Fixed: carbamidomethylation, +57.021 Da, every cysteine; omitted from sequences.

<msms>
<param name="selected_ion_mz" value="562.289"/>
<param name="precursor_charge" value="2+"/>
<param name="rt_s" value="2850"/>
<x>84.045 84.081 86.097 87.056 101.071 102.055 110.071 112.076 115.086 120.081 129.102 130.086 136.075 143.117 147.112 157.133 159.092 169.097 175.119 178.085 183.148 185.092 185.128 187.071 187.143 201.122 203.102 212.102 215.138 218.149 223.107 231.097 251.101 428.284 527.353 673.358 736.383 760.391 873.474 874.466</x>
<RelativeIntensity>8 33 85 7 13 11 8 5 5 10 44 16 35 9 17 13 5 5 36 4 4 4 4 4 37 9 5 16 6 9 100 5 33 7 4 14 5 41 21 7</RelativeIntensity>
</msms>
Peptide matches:
* SYLSGNVLDR (fairly confident, 90%)
PTMs: none | Neutral mass: 1122.563 Da | Order not fixed by the main ion series: S1-Y2, G5-D9
Peak labels: 223.11 a2, 86.10 imm L/I, 760.39 y7, 175.12 y1, 136.08 imm Y, 251.10 b2, 873.47 y8, 673.36 y6, 201.12 internal LS, 87.06 imm N

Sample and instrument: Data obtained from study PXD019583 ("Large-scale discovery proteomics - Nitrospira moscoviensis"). The specimen is from Nitrospira moscoviensis. Conditions of this sample: run type: fraction series; strain: M-1; genome: NZ_CP011801.1; material: cells; medium: NOB mineral salts medium with nitrite; setting: membrane bioreactor, steady state; extract: soluble protein fraction, high pH reversed-phase fractionated; fraction: high pH fraction 3. Peptides were generated by digestion with trypsin. Note that the instrument was Q Exactive.